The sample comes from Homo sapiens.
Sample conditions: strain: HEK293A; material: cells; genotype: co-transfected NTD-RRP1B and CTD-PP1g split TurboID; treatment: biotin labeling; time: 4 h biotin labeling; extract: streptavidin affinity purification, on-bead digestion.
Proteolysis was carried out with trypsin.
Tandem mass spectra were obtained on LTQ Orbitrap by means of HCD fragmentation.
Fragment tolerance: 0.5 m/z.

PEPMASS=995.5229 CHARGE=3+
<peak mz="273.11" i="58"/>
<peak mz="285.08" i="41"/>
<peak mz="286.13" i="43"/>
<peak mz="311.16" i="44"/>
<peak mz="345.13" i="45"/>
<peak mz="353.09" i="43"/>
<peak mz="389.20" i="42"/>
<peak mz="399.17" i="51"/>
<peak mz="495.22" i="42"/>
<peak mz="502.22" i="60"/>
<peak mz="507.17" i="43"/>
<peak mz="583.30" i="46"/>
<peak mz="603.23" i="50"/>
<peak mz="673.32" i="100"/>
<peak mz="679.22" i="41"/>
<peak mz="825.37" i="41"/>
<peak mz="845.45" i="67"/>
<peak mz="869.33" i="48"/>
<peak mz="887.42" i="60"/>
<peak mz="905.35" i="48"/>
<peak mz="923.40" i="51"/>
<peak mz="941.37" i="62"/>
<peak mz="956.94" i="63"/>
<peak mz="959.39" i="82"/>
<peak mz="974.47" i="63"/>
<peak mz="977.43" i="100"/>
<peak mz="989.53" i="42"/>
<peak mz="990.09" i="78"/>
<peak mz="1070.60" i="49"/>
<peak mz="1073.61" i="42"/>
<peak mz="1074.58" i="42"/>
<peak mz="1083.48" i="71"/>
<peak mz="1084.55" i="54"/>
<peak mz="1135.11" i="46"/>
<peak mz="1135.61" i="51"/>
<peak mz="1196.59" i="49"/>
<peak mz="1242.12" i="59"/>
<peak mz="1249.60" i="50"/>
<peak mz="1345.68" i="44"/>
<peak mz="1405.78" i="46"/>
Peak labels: 502.22 = y4, 956.94 = y18^2, 1070.60 = y20^2 +EV, 1135.11 = y21^2 +E, 1249.60 = y23^2 +DI, 603.23 = b5, 845.45 = b7 +IE, 974.47 = b8 +E, 1073.61 = b9 +V, 1345.68 = b12 +SQG, 673.32 = b12^2, 1242.12 = b23^2, 1405.78 = b26^2 +AQQ, 285.08 = y2-18, 989.53 = p-18^3
Candidates, best first:
- [Acetyl]-AAFRDIEEVSQGLLSLLGANRAEAQQR: 0.90
Modified residues: acetylation on the N-terminus
Elemental formula: C127H210N40O43
Backbone bonds with an ion: 9 of 26
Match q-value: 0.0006
Organism: Homo sapiens
Observed mass: 2983.547 Da